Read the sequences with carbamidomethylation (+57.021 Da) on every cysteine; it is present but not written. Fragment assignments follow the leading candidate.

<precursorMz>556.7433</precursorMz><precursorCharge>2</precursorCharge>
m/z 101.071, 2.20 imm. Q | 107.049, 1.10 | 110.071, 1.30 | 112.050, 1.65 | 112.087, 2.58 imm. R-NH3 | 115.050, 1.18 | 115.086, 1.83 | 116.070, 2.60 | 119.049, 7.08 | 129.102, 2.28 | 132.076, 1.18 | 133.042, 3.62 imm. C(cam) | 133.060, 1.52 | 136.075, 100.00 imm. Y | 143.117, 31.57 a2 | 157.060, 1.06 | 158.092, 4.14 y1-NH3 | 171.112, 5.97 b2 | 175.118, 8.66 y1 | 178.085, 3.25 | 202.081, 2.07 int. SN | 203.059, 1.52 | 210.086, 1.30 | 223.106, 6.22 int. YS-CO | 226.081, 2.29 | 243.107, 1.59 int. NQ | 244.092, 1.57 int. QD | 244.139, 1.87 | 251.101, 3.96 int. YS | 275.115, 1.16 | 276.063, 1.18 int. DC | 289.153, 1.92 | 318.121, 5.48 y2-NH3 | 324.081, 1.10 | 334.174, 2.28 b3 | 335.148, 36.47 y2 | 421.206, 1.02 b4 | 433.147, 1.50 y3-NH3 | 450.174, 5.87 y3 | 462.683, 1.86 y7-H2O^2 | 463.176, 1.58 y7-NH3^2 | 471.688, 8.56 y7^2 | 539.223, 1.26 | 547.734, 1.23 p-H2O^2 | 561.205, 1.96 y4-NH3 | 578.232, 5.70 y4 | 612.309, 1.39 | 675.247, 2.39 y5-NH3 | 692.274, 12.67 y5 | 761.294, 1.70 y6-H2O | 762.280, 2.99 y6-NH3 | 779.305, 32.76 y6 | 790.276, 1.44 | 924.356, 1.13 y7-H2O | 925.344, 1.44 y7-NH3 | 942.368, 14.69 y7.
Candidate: GLYSNQDCR (confident)
PTMs: only the fixed ones
Calculated monoisotopic mass: 1111.4717 Da
Mass error: +0.4 ppm
Intensity explained: 89%
Bond coverage: 7 of 8
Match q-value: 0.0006
Protein match: Bm3465 (Bm3465, A0A0H5S4L9)
Residues: 58-66
Organism: Brugia malayi
Measured neutral mass: 1111.472 Da

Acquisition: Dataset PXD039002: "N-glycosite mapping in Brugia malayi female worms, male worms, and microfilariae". Organism(s): Brugia malayi. Sample details: material: microfilariae; time: microfilariae; treatment: PNGase F deglycosylation in 18O water; extract: total tryptic peptides (no enrichment). Digest: trypsin. Data were collected with HCD fragmentation on Q Exactive.